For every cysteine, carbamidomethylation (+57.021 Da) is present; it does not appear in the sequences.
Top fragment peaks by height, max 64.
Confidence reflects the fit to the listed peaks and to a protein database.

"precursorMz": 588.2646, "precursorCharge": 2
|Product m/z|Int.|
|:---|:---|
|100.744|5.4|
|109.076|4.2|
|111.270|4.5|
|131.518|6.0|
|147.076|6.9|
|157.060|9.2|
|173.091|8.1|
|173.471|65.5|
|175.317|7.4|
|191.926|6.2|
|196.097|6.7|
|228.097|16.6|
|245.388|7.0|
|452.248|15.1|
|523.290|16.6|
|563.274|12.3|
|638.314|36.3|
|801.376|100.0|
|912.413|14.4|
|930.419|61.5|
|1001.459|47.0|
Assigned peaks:
452.248 → y4
523.290 → y5
638.314 → y6
801.376 → y7
930.419 → y8
1001.459 → y9
912.413 → y8-H2O
157.060 → b2-H2O
228.097 → b3-H2O
147.076 → a2
Peptide call: SSAEYDASFAK (prob. 0.99)
Chemical formula: C51H74N12O20 | Error: +0.4 ppm | Share of listed intensity explained: 71% | Protein: AAA+ ATPase domain-containing protein (knk1, B6K760) | Precursor neutral mass: 1174.515 Da

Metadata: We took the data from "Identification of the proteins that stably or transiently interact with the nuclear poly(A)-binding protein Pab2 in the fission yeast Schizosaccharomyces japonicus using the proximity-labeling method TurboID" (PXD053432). Taxonomy: Schizosaccharomyces japonicus. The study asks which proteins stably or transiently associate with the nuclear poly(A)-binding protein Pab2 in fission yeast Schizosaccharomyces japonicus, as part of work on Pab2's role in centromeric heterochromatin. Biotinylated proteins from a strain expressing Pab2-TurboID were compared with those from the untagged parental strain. Experimental condition: material: vegetative cells; genotype: Pab2-TurboID fusion; treatment: bait: Pab2-TurboID proximity labeling; extract: streptavidin enrichment of biotinylated proteins. Peptides were generated by digestion with trypsin. The measurements used Orbitrap Fusion as the mass spectrometer and HCD for fragmentation.